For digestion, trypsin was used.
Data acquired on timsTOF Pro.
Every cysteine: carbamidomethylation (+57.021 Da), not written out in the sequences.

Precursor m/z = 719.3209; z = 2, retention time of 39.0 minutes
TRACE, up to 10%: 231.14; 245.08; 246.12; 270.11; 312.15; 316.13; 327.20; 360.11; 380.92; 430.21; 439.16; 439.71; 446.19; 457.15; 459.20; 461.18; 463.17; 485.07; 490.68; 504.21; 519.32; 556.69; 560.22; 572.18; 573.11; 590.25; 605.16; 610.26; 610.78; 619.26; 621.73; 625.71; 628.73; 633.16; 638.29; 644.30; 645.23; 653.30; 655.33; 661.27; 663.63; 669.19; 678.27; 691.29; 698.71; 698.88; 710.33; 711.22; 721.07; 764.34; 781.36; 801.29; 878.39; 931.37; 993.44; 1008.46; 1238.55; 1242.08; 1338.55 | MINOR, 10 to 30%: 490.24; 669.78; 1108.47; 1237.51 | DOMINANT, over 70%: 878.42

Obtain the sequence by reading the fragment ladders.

The uncharged mass of the precursor at m/z 719.3209 (2+) is 1436.627 Da.

y ions, from the C-terminus, starting at water plus a proton (19.018):
y? 490.24: +471.22 = an open gap
y? 653.30: +163.06 = Y
y? 781.36: +128.06 = Q
y? 878.42: +97.06 = P
y? 993.44: +115.02 = D
y? 1108.47: +115.03 = D
y? 1237.51: +129.04 = E
y? 1338.55: +101.04 = T
MH+ exceeds the last y ion by 99.08, corresponding to V

From these steps alone: VTEDDPQY[471.22].

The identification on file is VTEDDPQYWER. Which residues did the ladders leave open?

WER accounts for the 471.22 gap (calc. 471.223).
Total: 1436.621 Da calculated, 1436.627 Da from the precursor.

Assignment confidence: secure
Interpreted peaks: y6+ = 878.42 | y9+ = 1237.51 | y3+ = 490.24 | y8+ = 1108.47 | y10++ = 669.78 | y10+ = 1338.55 | b5+ = 560.22 | DPQY internal = 504.21 | y5+ = 781.36 | y7+ = 993.44 | y6++ = 439.71 | WE internal = 316.13 | y4+ = 653.30 | ED internal = 245.08 | b3-H2O+ = 312.15 | y10-NH3++ = 661.27 | y5-NH3+ = 764.34 | y9++ = 619.26 | b8-NH3+ = 931.37 | y9-H2O++ = 610.26